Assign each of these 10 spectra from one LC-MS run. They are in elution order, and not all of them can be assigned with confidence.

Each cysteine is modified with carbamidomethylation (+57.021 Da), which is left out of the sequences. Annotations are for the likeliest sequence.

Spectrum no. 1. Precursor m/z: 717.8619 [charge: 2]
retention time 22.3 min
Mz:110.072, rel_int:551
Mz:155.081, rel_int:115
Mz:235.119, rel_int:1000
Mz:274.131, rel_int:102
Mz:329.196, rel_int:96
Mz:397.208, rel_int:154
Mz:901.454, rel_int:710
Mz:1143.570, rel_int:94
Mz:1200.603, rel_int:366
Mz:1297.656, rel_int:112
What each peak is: 329.196: y3 +PGR | 901.454: y8 | 1143.570: y10 +LE | 1200.603: y11 +G | 1297.656: y12 +P | 235.119: b2 +HP | 274.131: b3-H2O | 155.081: internal PG | 397.208: internal PGLE | 110.072: imm(H)
Potential peptides: {"HPGLEPSPYQPGR": "90%"}
Explained intensity: 100%
Order not shown by the fragments: L4-E5, P6-Q10, P11-R13

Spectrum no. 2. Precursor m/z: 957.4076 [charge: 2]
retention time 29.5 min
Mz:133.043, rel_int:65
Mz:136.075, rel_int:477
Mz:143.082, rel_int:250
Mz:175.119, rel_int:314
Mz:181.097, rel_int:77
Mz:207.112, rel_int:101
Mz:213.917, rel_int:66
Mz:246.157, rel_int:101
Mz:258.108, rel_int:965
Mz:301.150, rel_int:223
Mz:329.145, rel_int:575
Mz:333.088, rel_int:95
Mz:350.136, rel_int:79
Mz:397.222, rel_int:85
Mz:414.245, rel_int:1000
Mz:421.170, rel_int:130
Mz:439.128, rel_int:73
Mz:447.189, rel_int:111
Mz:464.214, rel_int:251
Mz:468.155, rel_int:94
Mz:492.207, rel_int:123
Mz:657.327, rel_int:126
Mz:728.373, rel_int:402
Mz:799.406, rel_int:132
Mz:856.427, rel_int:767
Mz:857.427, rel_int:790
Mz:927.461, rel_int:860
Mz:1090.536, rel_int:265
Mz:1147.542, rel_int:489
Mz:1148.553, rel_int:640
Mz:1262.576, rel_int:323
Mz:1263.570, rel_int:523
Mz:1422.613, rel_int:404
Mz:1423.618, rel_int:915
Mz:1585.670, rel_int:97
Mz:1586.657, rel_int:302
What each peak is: 175.119: y1 +R | 246.157: y2 +A | 414.245: y4 +PA | 657.327: y6 +NE | 728.373: y7 +A | 799.406: y8 +A | 856.427: y9 +G | 927.461: y10 +A | 1090.536: y11 +Y | 1147.542: y12 +G | 1262.576: y13 +D | 1422.613: y14 +C | 1585.670: y15 +Y | 143.082: b2 +AA | 258.108: b3 +D | 329.145: b4 +A | 492.207: b5 +Y | 397.222: y4-NH3 | 301.150: a4 | 464.214: a5 | 333.088: internal CDG | 350.136: internal DAY | 421.170: internal ADAY | 439.128: internal YCD | 133.043: imm(C(cam)) | 136.075: imm(Y) | 857.427: y9 isotope | 1148.553: y12 isotope
Potential peptides: {"AADAYCDGYAGAANEPAAR": "99%"}
Explained intensity: 82%
Order not shown by the fragments: N14-E15, P16-A17

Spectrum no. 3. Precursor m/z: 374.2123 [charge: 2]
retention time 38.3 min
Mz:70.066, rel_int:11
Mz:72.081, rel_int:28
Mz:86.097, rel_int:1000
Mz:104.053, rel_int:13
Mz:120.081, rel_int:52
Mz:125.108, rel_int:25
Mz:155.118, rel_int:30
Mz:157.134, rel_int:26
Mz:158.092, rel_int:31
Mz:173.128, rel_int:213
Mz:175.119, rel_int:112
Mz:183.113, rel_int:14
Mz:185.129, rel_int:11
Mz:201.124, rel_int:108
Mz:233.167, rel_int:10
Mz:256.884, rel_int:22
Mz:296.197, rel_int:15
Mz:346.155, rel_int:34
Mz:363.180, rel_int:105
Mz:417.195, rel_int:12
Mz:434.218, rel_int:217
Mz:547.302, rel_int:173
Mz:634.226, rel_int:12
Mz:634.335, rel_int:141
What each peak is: 175.119: y1 +R | 363.180: y3 +GM | 434.218: y4 +A | 547.302: y5 +L | 634.335: y6 +S | 201.124: b2 +LS | 158.092: y1-NH3 | 346.155: y3-NH3 | 417.195: y4-NH3 | 183.113: b2-H2O | 296.197: b3-H2O | 173.128: a2 | 157.134: internal LA-CO | 185.129: internal LA | 86.097: imm(L/I) | 104.053: imm(M)
Potential peptides: {"LSLAGMR": "95%"}
Explained intensity: 92%
Order not shown by the fragments: G5-M6

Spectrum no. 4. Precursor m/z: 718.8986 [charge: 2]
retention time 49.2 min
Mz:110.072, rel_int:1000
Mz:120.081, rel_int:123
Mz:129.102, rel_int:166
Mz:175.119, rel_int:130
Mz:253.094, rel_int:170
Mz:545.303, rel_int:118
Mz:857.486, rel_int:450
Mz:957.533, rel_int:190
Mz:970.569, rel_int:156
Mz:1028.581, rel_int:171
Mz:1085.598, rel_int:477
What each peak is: 175.119: y1 +R | 545.303: y4 +EQL | 857.486: y7 +AQL | 970.569: y8 +I | 1085.598: y9 +D | 253.094: internal HD | 110.072: imm(H)
Potential peptides: {"LTHDIAQLEQLR": "65%", "ITHDIAQLEQLR": "20%"}

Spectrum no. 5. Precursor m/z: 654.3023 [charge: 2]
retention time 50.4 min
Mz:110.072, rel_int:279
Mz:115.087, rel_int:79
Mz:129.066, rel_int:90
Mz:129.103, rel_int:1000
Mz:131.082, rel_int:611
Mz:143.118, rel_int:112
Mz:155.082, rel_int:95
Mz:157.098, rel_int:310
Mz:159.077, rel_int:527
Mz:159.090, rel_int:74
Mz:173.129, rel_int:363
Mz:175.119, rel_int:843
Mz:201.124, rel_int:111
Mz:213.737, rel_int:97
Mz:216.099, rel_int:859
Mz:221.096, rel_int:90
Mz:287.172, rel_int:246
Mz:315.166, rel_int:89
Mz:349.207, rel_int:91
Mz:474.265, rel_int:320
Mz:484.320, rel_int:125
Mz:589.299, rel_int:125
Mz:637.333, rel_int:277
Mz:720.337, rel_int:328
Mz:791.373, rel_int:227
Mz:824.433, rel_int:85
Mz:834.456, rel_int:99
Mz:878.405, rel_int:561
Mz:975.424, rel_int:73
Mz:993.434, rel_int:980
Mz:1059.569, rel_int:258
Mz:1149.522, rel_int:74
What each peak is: 175.119: y1 +R | 474.265: y4 +ALD | 589.299: y5 +D | 720.337: y6 +M | 791.373: y7 +A | 878.405: y8 +S | 993.434: y9 +D | 1149.522: y11 +GV | 159.077: b2 +SA | 216.099: b3 +G | 315.166: b4 +V | 975.424: y9-H2O | 131.082: a2 | 287.172: a4 | 129.066: internal AG | 129.103: internal GV-CO | 157.098: internal GV
Potential peptides: {"SAGVDSAMDALDR": "90%"}
Explained intensity: 76%
Order not shown by the fragments: S1-A2, A10-D12

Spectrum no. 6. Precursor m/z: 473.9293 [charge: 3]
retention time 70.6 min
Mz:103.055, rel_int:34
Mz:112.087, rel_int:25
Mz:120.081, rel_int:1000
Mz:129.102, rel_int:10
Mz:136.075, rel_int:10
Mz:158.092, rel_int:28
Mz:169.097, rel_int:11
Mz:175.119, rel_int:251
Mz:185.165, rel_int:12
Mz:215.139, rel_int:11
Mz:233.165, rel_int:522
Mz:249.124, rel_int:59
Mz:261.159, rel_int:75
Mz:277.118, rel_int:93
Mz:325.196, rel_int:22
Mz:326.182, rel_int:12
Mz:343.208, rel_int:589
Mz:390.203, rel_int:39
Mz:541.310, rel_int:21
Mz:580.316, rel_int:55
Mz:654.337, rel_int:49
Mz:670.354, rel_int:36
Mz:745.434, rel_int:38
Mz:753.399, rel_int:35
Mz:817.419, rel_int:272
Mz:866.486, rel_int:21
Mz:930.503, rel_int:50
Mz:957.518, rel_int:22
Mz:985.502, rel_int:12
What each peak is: 175.119: y1 +R | 343.208: y3 +PA | 580.316: y10^2 | 261.159: b2 +FI | 158.092: y1-NH3 | 325.196: y3-H2O | 326.182: y3-NH3 | 654.337: y6-NH3 | 753.399: y7-NH3 | 866.486: y8-NH3 | 233.165: a2 | 169.097: internal PA | 249.124: internal FE-CO | 277.118: internal FE | 390.203: internal IFE | 112.087: imm(R-NH3) | 120.081: imm(F)
Potential peptides: {"FIFELVGRDPAR": "90%"}
Explained intensity: 85%
Order not shown by the fragments: F1-I2, F3-D9, P10-A11

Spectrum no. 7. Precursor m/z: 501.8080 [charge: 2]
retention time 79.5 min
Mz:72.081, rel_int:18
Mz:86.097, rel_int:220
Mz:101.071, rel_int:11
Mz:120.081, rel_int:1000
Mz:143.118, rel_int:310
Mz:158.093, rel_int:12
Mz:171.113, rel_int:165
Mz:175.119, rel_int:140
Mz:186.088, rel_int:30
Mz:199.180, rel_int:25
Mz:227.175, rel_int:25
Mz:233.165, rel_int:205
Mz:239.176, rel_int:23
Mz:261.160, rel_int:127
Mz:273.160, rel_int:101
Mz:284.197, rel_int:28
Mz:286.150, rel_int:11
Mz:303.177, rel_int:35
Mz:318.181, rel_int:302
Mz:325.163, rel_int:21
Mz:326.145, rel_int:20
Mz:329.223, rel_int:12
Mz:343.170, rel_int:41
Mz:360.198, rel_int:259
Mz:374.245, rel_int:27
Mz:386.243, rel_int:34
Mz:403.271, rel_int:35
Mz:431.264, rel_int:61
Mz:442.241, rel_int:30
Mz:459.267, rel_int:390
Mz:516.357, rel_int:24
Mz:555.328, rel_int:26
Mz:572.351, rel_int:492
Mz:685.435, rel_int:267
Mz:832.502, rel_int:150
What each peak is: 175.119: y1 +R | 303.177: y2 +Q | 360.198: y3 +G | 459.267: y4 +V | 572.351: y5 +L | 685.435: y6 +L | 832.502: y7 +F | 171.113: b2 +GL | 318.181: b3 +F | 431.264: b4 +L | 158.093: y1-NH3 | 286.150: y2-NH3 | 343.170: y3-NH3 | 442.241: y4-NH3 | 555.328: y5-NH3 | 143.118: a2 | 403.271: a4 | 186.088: internal GQ | 199.180: internal LL-CO | 227.175: internal LL | 233.165: internal LF-CO | 261.160: internal LF | 374.245: internal LFL | 72.081: imm(V) | 86.097: imm(L/I) | 101.071: imm(Q) | 120.081: imm(F)
Potential peptides: {"GLFLLVGQR": "99%"}
Explained intensity: 94%
Order not shown by the fragments: G1-L2

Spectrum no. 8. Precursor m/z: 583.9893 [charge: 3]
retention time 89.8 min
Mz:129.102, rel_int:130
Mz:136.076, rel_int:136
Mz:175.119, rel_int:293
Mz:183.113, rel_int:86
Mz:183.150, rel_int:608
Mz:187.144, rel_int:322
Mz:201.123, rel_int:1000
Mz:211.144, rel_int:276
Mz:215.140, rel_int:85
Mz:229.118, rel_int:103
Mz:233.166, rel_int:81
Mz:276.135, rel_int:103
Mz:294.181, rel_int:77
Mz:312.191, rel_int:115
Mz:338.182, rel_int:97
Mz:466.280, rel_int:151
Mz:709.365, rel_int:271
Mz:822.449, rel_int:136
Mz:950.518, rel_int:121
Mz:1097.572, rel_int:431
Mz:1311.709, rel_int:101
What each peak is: 175.119: y1 +R | 338.182: y2 +Y | 466.280: y3 +K | 709.365: y5 +QD | 822.449: y6 +I | 950.518: y7 +Q | 1097.572: y8 +F | 1311.709: y10 +TI | 229.118: b2 +DL | 201.123: a2 | 183.150: internal LP-CO | 187.144: internal LT-CO | 211.144: internal LP | 215.140: internal LT | 276.135: internal FQ | 294.181: internal PLT-H2O | 312.191: internal PLT | 136.076: imm(Y)
Potential peptides: {"DLPLTIFQIQDKYR": "99%"}
Explained intensity: 94%
Order not shown by the fragments: D1-L2, P3-L4, T5-I6, Q10-D11

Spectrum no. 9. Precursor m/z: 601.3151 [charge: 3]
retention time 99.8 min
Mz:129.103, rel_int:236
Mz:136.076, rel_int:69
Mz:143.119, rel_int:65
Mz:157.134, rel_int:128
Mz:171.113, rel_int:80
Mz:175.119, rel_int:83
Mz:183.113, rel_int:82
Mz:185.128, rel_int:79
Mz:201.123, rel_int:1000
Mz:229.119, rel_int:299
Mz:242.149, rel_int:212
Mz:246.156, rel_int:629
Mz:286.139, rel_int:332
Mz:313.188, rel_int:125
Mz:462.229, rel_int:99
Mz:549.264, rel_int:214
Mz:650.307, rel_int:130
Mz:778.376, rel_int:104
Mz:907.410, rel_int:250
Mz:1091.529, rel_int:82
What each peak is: 175.119: y1 +R | 246.156: y2 +A | 462.229: y4 +TD | 549.264: y5 +S | 650.307: y6 +T | 907.410: y8 +EQ | 1091.529: y10 +AI | 229.119: b2 +DL | 286.139: b3 +G | 201.123: a2 | 143.119: internal LG-CO | 157.134: internal LA-CO | 171.113: internal LG | 185.128: internal LA | 242.149: internal LQ | 313.188: internal ALQ
Potential peptides: {"DLGLALQAIEQTSTDAR": "99%"}
Explained intensity: 89%
Order not shown by the fragments: D1-L2, L4-Q7, A8-I9, E10-Q11, T14-D15

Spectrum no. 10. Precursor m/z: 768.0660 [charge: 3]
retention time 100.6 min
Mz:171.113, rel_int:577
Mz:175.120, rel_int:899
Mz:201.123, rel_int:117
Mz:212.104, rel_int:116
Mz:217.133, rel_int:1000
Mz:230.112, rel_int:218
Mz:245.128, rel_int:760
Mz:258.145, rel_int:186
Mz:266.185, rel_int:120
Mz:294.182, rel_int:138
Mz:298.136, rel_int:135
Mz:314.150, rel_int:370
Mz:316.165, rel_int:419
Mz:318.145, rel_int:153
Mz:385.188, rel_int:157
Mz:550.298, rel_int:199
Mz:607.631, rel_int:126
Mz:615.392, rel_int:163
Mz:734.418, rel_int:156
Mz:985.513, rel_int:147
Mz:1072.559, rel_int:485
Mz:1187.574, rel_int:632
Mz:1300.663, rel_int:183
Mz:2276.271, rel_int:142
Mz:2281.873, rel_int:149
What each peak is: 175.120: y1 +R | 550.298: y4 +FLD | 734.418: y6 +AL | 985.513: y9 +GGH | 1072.559: y10 +S | 1187.574: y11 +D | 1300.663: y12 +L | 171.113: b2 +IG | 258.145: b3 +S | 201.123: internal SL | 212.104: internal GAT-H2O | 217.133: internal PF-CO | 230.112: internal GAT | 245.128: internal PF | 316.165: internal PFA
Potential peptides: {"IGSPFASLGATLDSGGHALFLDR": "90%"}
Explained intensity: 79%
Order not shown by the fragments: I1-G2, P4-T11, G15-H17, A18-L19, F20-D22

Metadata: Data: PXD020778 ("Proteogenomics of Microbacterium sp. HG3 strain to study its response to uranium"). Species sampled: Microbacterium sp. The sample: strain: HG3. Proteolysis was carried out with trypsin. Spectra were acquired on Q Exactive HF.